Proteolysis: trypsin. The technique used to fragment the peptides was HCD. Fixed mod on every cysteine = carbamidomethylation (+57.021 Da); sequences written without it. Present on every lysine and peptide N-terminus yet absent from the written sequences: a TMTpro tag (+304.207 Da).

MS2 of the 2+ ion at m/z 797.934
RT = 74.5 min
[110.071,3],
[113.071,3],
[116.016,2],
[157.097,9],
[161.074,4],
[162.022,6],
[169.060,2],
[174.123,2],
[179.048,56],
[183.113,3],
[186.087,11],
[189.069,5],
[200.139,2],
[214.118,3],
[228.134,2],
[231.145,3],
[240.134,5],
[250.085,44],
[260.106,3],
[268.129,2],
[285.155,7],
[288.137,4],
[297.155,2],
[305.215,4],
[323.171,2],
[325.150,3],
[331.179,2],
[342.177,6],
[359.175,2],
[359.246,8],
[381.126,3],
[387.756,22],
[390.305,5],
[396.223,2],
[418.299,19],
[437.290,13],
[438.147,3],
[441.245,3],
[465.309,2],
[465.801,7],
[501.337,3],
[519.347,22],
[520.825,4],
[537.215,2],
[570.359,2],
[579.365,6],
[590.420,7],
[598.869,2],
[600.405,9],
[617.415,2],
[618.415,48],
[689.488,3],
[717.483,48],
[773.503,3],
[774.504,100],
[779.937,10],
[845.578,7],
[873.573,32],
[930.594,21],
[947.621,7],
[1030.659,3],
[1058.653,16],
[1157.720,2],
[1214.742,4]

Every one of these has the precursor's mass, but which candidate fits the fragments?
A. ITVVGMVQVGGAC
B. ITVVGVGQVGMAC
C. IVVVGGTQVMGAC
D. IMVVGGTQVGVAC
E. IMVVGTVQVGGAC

B
b and y ions matched: 7 for A, 15 for B, 8 for C, 3 for D and 3 for E.

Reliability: 99%
What each peak is: 179.048 [y1], 250.085 [y2], 381.126 [y3], 438.147 [y4], 537.215 [y5], 418.299 [b1], 519.347 [b2], 618.415 [b3], 717.483 [b4], 774.504 [b5], 873.573 [b6], 930.594 [b7], 1058.653 [b8], 1157.720 [b9], 1214.742 [b10], 501.337 [b2-18], 600.405 [b3-18], 390.305 [a1], 590.420 [a3], 689.488 [a4], 845.578 [a6], 1030.659 [a8], 157.097 [VG internal], 161.074 [GM-28 internal], 186.087 [GQ internal], 189.069 [GM internal], 200.139 [QV-28 internal], 214.118 [GVG internal], 228.134 [QV internal], 260.106 [GMA internal], 285.155 [VGQ internal], 288.137 [VGM internal], 342.177 [GVGQ internal], 359.175 [VGMA internal], 305.215 [cleaved tag]